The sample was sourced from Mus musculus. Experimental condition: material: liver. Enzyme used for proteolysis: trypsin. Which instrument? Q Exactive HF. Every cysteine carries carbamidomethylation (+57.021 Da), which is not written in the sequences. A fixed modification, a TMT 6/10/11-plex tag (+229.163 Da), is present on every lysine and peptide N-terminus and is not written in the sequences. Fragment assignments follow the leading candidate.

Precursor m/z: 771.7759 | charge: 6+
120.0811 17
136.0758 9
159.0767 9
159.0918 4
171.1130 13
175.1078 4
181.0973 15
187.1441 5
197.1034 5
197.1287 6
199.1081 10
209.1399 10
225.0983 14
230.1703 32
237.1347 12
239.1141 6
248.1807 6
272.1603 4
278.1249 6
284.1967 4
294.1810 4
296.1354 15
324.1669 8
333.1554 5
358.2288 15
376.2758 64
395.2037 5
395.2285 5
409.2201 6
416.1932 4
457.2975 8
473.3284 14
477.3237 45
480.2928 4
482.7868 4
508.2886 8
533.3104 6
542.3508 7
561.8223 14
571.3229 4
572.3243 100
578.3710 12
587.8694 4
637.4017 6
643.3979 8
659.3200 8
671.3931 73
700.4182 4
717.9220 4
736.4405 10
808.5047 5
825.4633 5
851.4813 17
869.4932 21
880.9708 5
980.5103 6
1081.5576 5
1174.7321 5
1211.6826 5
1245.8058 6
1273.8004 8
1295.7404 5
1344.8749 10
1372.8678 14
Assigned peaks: 376.2758 (y1 +K), 477.3237 (y2 +T), 578.3710 (y3 +T), 736.4405 (y5 +GT), 980.5103 (y7 +ED), 1081.5576 (y8 +T), 1295.7404 (y22^2+), 358.2288 (b1 +Q), 457.2975 (b2 +V), 572.3243 (b3 +D), 671.3931 (b4 +V), 869.4932 (b6 +PT), 1211.6826 (b10), 643.3979 (a4), 159.0767 (internal-TG), 171.1130 (internal-GI), 181.0973 (internal-PT-H2O), 197.1034 (internal-SH-CO), 197.1287 (internal-VP), 199.1081 (internal-PT), 209.1399 (internal-HV-CO), 225.0983 (internal-SH), 237.1347 (internal-HV), 239.1141 (internal-HT), 272.1603 (internal-LTG), 278.1249 (internal-ASH-H2O), 284.1967 (internal-GIL), 296.1354 (internal-ASH), 324.1669 (internal-SHV), 333.1554 (internal-GAFG), 395.2037 (internal-ASHV), 409.2201 (internal-LASH), 120.0811 (immonium F), 230.1703 (intact tag)
Match: QVDVPTLTGAFGILASHVPTLQVLRPGLVVVHTEDGTTTK
Confidence in the match: probable, 90%
Modified residues: only the fixed ones
Formula: C203[13C]8H348N52[15N]2O61
Calculated monoisotopic mass: 4624.5998 Da
Error: +2.6 ppm
Intensity explained: 74%
Bond coverage: 13 of 39
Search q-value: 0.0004
From protein: ATP synthase F(1) complex subunit delta, mitochondrial (Atp5f1d, Q9D3D9)
Species: Mus musculus
Precursor neutral mass: 4624.612 Da